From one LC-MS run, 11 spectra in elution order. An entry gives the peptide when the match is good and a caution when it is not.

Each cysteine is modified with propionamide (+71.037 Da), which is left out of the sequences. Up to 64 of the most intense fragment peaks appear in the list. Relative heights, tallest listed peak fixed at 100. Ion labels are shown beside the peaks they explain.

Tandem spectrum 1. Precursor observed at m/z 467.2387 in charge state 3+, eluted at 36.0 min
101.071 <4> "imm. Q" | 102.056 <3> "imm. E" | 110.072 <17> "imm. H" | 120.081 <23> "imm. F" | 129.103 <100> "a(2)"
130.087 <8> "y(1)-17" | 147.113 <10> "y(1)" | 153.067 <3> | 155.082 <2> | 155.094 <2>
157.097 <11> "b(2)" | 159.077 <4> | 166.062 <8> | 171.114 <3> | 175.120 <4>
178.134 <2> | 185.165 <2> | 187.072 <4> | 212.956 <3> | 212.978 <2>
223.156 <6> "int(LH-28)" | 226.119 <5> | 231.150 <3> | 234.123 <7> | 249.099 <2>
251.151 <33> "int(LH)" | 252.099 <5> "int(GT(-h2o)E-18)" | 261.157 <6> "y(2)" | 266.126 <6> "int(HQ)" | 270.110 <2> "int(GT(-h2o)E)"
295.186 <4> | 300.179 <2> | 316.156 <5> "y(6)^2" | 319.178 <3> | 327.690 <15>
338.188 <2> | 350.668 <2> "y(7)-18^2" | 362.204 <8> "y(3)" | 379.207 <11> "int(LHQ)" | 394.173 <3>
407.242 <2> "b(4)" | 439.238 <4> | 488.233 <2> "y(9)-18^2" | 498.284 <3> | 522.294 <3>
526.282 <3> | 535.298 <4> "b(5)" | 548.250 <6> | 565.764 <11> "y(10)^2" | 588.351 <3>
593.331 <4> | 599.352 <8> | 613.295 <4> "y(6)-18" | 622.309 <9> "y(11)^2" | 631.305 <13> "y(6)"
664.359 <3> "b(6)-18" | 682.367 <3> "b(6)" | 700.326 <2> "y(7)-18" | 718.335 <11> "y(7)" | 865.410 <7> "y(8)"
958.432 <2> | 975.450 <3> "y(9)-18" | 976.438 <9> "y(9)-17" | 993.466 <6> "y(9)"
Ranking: {"GVLHQFSGT(-h2o)ETNK": "55%", "GVLHQFSGTE(-h2o)TNK": "30%"}
Source protein: Adenylate kinase 4, mitochondrial (AK4, Q0VCP1) | Location: 189-201

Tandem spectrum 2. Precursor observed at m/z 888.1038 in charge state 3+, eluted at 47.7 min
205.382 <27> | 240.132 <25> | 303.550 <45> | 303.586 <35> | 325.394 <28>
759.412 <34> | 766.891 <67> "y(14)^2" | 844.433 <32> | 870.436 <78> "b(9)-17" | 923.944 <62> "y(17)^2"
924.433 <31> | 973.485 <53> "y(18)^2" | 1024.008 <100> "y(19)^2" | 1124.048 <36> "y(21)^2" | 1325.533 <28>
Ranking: {"GTEQSITVAQDEGIRPNTTM(ox)EGLAK": "40%"}

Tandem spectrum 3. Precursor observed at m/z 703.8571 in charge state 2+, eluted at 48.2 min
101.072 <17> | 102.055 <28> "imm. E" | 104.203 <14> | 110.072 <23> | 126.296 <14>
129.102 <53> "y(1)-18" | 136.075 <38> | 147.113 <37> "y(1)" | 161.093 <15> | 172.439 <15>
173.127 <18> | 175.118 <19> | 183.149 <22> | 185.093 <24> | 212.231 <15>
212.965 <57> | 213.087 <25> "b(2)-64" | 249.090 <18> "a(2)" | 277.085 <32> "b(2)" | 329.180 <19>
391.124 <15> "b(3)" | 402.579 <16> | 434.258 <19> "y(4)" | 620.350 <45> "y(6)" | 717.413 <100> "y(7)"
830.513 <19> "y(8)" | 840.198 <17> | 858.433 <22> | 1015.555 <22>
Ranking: {"M(ox)ENANIPSVSLSK picked at isotope +1": "99%"}
Bonds covered: 7 of 12 | Source protein: Type II inositol 1,4,5-trisphosphate 5-phosphatase (INPP5B, A0A3Q1LUU0) | Location: 608-620

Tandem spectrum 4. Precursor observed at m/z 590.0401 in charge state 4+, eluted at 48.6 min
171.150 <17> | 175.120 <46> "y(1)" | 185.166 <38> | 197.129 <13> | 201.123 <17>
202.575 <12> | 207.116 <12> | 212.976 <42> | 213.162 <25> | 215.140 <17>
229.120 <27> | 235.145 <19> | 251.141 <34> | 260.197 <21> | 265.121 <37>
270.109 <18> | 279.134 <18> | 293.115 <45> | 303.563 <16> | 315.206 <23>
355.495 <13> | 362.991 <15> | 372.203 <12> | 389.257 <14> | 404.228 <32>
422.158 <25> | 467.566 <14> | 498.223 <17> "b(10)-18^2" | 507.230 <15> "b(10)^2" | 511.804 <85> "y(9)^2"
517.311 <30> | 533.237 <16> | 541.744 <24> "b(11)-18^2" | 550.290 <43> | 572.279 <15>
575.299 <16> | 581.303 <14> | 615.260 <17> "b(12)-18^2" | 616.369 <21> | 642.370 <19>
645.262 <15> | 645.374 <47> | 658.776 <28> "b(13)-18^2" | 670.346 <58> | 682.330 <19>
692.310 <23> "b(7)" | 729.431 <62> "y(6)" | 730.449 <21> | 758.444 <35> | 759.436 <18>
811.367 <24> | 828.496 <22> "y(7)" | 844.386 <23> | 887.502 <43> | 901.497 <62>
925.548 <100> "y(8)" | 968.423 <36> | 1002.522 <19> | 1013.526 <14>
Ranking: {"THSHSAAYGTSM(ox)SPPVAEQIIR picked at isotope +1": "90%"}
Bonds covered: 7 of 21 | Source protein: Serine palmitoyltransferase long chain base subunit 3 (SPTLC3, A0ABI0NZP2) | Location: 389-410

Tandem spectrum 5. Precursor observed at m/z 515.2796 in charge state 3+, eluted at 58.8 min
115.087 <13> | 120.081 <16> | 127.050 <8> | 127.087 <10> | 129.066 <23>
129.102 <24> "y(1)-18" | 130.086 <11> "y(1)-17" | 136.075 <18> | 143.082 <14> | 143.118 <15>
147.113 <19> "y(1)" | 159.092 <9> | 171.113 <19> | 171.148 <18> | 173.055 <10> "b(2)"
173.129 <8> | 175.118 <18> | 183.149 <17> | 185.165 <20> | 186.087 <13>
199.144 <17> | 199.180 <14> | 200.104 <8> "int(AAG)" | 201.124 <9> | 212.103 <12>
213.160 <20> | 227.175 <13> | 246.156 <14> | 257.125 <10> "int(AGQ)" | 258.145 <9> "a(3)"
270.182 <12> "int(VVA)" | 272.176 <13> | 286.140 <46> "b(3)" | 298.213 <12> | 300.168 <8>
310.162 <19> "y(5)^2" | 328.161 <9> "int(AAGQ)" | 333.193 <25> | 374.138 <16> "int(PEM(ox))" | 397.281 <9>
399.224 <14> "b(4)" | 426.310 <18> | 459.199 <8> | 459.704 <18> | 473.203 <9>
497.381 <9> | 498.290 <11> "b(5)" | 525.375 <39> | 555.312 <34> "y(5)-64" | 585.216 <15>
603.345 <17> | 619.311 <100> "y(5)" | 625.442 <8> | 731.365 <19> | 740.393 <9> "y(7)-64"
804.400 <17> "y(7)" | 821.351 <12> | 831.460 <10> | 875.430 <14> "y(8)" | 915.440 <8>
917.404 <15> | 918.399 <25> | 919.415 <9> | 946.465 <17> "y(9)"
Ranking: {"GDILVVAAGQPEM(ox)VK picked at isotope +1": "95%"}
Bonds covered: 9 of 14 | Source protein: C-1-tetrahydrofolate synthase, cytoplasmic (MTHFD1, A4FUD0) | Location: 209-223

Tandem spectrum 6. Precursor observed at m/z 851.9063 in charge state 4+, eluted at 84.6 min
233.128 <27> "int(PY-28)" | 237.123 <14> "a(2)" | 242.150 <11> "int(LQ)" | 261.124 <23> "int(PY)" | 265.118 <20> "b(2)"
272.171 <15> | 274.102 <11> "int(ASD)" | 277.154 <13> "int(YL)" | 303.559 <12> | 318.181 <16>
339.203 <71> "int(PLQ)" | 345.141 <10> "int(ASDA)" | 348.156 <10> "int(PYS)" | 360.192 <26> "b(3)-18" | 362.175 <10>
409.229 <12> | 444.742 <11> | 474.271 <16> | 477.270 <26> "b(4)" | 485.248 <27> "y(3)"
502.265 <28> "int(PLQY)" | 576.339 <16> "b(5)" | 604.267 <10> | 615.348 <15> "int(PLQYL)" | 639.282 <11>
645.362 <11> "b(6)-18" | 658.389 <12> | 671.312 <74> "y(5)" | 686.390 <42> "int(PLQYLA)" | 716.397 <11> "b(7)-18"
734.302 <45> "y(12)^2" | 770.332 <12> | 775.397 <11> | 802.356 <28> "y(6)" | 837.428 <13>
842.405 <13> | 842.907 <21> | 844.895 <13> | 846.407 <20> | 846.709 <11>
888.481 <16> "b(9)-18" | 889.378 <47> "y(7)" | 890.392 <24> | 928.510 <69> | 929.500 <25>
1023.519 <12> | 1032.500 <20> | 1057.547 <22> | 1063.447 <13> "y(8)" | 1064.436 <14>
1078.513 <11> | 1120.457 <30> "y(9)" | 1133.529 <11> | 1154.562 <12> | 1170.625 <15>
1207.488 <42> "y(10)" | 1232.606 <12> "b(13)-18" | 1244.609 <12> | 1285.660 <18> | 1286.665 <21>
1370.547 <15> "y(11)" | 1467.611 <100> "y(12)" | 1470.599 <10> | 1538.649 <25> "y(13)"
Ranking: {"YTIVVSATASDAAPLQYLAPYSGCSMGEYFR picked at isotope +2": "85%"}
Bonds covered: 13 of 30 | Source protein: ATP synthase F(1) complex subunit alpha, mitochondrial (ATP5F1A, P19483) | Location: 271-301

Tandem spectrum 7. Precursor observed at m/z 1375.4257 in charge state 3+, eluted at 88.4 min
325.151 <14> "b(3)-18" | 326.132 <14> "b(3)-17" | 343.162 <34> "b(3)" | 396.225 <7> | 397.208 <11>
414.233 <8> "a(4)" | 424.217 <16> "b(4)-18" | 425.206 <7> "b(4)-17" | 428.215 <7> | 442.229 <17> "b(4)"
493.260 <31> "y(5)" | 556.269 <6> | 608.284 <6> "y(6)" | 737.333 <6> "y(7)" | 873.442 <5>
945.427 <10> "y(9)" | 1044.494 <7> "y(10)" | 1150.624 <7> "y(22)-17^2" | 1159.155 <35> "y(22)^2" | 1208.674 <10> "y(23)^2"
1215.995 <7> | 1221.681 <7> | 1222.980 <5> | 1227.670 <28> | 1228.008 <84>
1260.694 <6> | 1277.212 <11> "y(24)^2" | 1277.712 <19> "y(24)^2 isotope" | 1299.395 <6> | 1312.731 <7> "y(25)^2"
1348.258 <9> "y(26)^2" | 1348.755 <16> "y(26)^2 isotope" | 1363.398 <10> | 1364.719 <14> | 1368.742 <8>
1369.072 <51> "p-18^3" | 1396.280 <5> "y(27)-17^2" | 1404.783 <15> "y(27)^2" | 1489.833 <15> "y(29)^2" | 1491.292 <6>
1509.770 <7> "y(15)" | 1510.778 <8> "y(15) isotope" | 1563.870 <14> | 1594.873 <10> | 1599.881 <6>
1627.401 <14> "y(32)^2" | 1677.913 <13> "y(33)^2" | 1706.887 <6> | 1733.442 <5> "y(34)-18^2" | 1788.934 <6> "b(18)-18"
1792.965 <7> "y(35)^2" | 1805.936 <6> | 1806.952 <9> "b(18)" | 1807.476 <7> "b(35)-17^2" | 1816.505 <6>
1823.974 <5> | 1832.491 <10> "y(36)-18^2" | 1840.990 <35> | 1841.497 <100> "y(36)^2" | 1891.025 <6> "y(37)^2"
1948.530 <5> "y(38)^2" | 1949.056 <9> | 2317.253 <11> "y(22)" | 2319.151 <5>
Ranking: {"QVDVPTQ(deam)TGAFGILAAHVPTLQVLRPGLVVVHAEDGTTSK picked at isotope +1": "65%", "QVDVPTQTGAFGILAAHVPTLQVLRPGLVVVHAEDGTTSK picked at isotope +2": "25%"}
Source protein: ATP synthase F(1) complex subunit delta, mitochondrial (ATP5F1D, P05630) | Location: 57-96

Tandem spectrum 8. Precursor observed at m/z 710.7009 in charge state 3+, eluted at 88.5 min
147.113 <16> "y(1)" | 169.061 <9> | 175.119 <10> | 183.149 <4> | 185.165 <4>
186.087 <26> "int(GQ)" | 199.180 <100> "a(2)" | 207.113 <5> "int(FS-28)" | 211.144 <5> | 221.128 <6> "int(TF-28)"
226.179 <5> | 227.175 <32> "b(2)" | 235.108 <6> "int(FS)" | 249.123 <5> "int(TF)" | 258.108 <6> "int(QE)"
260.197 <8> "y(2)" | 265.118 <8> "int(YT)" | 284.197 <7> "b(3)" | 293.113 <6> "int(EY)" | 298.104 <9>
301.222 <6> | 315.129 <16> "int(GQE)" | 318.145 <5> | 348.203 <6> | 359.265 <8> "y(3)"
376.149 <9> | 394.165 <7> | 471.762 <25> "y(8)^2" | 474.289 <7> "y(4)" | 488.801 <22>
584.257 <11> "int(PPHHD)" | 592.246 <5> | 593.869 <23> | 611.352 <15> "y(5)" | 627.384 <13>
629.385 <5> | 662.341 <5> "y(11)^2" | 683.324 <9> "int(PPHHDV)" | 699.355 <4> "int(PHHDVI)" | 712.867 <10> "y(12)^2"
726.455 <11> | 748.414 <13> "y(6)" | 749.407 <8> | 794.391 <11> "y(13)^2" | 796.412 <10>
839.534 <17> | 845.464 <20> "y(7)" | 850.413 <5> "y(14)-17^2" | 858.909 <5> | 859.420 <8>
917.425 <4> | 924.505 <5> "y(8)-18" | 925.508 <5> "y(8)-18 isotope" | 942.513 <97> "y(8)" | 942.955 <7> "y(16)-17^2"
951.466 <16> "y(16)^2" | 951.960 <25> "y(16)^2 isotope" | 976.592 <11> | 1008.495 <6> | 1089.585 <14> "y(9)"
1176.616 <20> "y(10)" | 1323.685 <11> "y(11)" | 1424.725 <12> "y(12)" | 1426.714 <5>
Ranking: {"LLGQEYTFSFPPHHDVIK picked at isotope +2": "95%"}
Bonds covered: 15 of 17 | Source protein: Sarcosine dehydrogenase (SARDH, E1BB28) | Location: 542-559

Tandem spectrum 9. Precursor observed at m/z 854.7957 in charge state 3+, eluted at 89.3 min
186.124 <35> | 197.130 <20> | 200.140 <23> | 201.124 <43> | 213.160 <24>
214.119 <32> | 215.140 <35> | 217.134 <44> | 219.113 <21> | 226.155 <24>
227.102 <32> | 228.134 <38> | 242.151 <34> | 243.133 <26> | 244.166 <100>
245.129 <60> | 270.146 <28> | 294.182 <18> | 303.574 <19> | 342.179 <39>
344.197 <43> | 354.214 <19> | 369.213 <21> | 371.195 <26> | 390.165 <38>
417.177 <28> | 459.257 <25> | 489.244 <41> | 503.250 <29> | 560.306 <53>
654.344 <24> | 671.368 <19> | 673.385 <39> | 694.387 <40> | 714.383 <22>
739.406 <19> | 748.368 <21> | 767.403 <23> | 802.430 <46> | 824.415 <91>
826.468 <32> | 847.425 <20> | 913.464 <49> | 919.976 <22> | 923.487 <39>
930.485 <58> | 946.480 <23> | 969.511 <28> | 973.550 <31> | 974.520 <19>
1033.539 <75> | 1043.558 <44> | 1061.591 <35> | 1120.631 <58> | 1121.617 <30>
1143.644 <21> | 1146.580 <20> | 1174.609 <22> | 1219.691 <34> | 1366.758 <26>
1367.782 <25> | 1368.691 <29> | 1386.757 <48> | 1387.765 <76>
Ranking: none found

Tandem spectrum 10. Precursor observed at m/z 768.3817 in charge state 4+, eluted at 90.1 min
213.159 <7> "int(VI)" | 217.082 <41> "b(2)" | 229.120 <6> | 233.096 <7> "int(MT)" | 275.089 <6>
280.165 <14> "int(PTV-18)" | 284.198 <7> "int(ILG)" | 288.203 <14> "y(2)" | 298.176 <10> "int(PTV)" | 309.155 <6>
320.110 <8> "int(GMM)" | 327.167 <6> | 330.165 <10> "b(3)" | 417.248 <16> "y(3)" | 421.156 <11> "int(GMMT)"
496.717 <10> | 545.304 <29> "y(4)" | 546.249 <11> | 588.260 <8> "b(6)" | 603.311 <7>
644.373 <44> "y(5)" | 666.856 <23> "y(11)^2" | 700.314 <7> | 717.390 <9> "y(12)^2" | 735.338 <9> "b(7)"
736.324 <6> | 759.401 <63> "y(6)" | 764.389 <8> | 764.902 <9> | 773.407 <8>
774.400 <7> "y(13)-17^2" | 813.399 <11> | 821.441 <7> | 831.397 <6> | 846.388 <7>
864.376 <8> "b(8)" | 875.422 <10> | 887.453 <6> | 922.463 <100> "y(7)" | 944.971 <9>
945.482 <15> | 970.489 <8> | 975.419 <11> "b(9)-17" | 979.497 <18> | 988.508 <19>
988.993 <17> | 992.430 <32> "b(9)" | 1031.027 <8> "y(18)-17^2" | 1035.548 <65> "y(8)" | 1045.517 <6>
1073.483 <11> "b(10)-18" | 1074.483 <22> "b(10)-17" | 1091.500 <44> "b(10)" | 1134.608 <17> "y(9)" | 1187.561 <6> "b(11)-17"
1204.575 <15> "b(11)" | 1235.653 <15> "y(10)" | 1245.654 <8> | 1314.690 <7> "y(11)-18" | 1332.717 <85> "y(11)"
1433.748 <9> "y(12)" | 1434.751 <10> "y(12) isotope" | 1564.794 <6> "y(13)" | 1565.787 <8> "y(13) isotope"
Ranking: {"SELSGNFEQVILGMMTPTVLYDVQELR picked at isotope +1": "90%"}
Bonds covered: 20 of 26 | Source protein: Annexin A4 (ANXA4, P13214) | Location: 70-96

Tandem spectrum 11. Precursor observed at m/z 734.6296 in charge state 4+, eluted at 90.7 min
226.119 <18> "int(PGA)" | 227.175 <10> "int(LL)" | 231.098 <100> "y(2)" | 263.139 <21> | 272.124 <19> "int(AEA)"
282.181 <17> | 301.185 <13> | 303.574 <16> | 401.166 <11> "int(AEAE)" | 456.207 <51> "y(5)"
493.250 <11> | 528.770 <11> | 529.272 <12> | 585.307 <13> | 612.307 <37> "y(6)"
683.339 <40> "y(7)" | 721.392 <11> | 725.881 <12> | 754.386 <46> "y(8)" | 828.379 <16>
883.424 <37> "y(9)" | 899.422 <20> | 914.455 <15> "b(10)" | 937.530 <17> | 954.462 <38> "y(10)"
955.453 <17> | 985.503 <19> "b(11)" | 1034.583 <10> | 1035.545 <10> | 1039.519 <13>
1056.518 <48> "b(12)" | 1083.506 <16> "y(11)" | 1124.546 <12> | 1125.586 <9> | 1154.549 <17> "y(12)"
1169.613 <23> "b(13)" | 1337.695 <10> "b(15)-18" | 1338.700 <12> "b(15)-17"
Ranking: {"AGSLTAQEVGAALVSLLAEAEAEAARPGAPD": "90%"}
Bonds covered: 13 of 30 | Source protein: Epiplakin 1 (EPPK1, A0A3Q1LMV9) | Peptide ends: one end was not made by the enzyme

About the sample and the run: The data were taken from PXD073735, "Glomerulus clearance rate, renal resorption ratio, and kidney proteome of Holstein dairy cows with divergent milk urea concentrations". Organism of origin: Bos taurus. Conditions of this sample: strain: German Holstein; material: kidney cortex and medulla; medium: total mixed ration, 15% crude protein. Digest: trypsin. Spectra were acquired on Q Exactive HF.